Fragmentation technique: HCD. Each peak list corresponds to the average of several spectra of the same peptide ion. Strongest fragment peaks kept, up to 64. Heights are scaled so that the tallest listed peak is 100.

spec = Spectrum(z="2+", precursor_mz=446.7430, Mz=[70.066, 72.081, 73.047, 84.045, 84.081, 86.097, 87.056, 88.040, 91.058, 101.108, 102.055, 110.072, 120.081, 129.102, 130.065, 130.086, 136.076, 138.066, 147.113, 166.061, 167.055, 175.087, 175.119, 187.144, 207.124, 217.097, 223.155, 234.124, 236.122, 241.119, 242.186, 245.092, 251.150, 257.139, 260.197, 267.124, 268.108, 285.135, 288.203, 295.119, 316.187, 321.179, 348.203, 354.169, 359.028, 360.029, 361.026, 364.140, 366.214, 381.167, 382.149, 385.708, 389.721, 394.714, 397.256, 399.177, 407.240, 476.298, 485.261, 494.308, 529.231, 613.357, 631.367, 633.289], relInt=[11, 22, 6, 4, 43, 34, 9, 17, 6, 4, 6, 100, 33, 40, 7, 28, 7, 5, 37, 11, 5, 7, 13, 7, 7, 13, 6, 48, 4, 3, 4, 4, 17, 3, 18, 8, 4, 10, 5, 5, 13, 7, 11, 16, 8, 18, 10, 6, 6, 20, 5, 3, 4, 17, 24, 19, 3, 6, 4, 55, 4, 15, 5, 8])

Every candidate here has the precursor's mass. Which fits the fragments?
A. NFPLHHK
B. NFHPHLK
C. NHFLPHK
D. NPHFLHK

B, peptide NFHPHLK.

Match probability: 99%
Fragment matches:
* 147.11 = y1
* 260.20 = y2
* 397.26 = y3
* 494.31 = y4
* 631.37 = y5
* 316.19 = y5 2+
* 389.72 = y6 2+
* 399.18 = b3
* 633.29 = b5
* 129.10 = y1-H2O
* 130.09 = y1-NH3
* 242.19 = y2-H2O
* 476.30 = y4-H2O
* 245.09 = b2-NH3
* 381.17 = b3-H2O
* 382.15 = b3-NH3
* 87.06 = a1
* 234.12 = a2
* 223.16 = int(HL-CO)
* 251.15 = int(HL)
* 257.14 = int(FH-CO)
* 285.14 = int(FH)
* 348.20 = int(PHL)
* 485.26 = int(HPHL)
* 70.07 = immonium P
* 84.08 = immonium K-NH3
* 86.10 = immonium L/I
* 101.11 = immonium K
* 110.07 = immonium H
* 120.08 = immonium F